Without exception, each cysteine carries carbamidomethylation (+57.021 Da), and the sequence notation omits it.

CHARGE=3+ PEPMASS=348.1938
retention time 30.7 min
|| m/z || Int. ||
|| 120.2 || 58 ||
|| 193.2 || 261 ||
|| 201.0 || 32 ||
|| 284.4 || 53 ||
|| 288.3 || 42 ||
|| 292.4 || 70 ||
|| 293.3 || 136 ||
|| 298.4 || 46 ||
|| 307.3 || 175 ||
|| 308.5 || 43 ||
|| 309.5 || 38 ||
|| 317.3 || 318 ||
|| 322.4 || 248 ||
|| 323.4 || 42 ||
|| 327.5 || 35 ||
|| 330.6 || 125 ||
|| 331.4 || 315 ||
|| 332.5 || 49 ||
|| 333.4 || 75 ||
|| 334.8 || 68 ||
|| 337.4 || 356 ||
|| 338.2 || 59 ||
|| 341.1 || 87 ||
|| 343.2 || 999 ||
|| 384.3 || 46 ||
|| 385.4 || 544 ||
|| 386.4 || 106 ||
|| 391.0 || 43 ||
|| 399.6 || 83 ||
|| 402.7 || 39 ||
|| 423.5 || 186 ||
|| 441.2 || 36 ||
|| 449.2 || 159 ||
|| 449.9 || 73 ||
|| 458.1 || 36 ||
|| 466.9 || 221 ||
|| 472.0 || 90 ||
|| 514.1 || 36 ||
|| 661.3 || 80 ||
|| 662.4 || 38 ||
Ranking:
1) DRIEEKPR | 70%
2) something unlisted | 30%
Precursor neutral mass: 1041.560 Da
Peak annotations: 385.4: b(3) | 193.2: b(3)^2 | 514.1: b(4) | 322.4: b(5)^2

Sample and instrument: Taxonomy: Mus musculus. Part of a tissue atlas of mouse protein expression and phosphorylation across nine tissues. These runs hold brain protein expression profiled by GeLC-MS, with 12 gel slices, and testis phosphoproteome profiled by SCX fractionation and IMAC enrichment, with 12 fractions each injected twice. Digestion of the proteins employed trypsin. Run on LTQ Orbitrap, fragmented with CID. Low-resolution MS/MS; allow 0.5 m/z on fragment masses.